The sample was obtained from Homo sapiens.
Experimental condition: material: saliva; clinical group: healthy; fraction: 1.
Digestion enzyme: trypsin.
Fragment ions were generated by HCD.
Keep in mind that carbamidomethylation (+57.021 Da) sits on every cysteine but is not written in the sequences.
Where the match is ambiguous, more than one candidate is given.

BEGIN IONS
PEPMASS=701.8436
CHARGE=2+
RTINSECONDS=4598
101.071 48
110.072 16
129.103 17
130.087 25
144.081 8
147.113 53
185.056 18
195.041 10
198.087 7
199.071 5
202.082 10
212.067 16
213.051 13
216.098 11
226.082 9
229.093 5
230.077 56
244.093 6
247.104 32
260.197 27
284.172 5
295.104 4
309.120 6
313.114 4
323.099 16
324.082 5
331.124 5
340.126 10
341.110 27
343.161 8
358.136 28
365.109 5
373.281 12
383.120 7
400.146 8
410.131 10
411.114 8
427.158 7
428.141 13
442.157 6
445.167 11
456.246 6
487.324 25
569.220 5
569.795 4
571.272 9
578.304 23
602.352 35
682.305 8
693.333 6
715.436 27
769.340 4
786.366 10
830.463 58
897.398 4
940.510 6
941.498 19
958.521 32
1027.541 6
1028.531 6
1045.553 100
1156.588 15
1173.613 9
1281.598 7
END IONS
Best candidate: N(+0.98)NQSQDLDNLIK
Probability: 0.60
Other candidates: NN(+0.98)QSQDLDNLIK (0.40)
Localization is not certain.
From protein: Sciellin (SCEL, O95171); Residues: 521-532; Protein's organism: Homo sapiens
Fragment assignments for the leading candidate: 101.071 immonium Q, 129.103 y1-H2O, 130.087 y1-NH3, 147.113 y1, 198.087 int QS-H2O, 202.082 a2, 212.067 b2-H2O, 213.051 b2-NH3, 216.098 int QS, 230.077 b2, 244.093 int QD, 260.197 y2, 313.114 int SQD-H2O, 331.124 int SQD, 340.126 b3-H2O, 341.110 b3-NH3, 343.161 int LDN, 358.136 b3, 373.281 y3, 427.158 b4-H2O, 428.141 b4-NH3, 445.167 b4, 456.246 int LDNL, 487.324 y4, 578.304 y10-H2O++, 602.352 y5, 693.333 precursor-NH3++, 715.436 y6, 830.463 y7, 940.510 y8-H2O, 941.498 y8-NH3, 958.521 y8, 1027.541 y9-H2O, 1028.531 y9-NH3, 1045.553 y9, 1156.588 y10-NH3, 1173.613 y10